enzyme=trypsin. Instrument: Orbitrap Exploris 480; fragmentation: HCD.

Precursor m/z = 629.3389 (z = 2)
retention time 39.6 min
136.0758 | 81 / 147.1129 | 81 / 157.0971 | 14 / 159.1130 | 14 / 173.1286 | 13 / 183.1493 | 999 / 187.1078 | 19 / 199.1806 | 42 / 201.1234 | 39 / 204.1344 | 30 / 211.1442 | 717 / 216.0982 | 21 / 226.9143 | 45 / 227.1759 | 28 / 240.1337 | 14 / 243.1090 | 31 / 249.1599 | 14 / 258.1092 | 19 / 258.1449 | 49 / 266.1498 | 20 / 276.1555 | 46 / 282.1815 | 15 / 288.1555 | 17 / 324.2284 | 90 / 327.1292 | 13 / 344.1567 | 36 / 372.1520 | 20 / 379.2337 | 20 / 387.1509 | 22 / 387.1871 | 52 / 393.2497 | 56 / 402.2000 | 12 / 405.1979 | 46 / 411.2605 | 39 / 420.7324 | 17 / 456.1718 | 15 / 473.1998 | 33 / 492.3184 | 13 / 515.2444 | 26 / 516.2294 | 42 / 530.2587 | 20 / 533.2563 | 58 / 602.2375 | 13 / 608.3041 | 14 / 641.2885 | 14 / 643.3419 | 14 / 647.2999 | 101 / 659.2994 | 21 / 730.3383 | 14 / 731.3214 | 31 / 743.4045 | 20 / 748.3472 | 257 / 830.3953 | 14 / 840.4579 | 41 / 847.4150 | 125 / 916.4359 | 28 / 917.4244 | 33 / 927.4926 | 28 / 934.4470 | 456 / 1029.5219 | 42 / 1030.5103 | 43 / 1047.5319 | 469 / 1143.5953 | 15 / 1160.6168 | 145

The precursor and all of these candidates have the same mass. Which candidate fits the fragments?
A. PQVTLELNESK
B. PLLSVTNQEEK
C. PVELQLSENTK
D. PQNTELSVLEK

(B)

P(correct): 0.99
Fragment ions:
| m/z | ion |
|---|---|
| 183.15 | a2 |
| 211.14 | b2 |
| 1047.53 | y9 |
| 934.45 | y8 |
| 748.35 | y6 |
| 1160.62 | y10 |
| 847.42 | y7 |
| 647.30 | y5 |
| 324.23 | b3 |
| 147.11 | y1 |
| 533.26 | y4 |
| 393.25 | b4-H2O |
| 387.19 | y3-H2O |
| 258.14 | y2-H2O |
| 276.16 | y2 |
| 405.20 | y3 |
| 1030.51 | y9-NH3 |
| 199.18 | internal LL-CO |
| 1029.52 | y9-H2O |
| 516.23 | y4-NH3 |
| 411.26 | b4 |
| 201.12 | internal LS |
| 344.16 | internal TNQ |
| 473.20 | internal TNQE |
| 917.42 | y8-NH3 |
| 731.32 | y6-NH3 |
| 243.11 | internal NQ |
| 227.18 | internal LL |
| 916.44 | y8-H2O |
| 515.24 | y4-H2O |
| 387.15 | internal QEE |
| 216.10 | internal TN |
| 372.15 | internal NQE |
| 258.11 | internal QE |
| 187.11 | internal SV |
| 288.16 | internal SVT |
| 1143.60 | y10-NH3 |
| 730.34 | y6-H2O |
| 830.40 | y7-NH3 |
| 159.11 | internal SV-CO |
| 492.32 | b5-H2O |
| 173.13 | internal LS-CO |
| 402.20 | internal SVTN |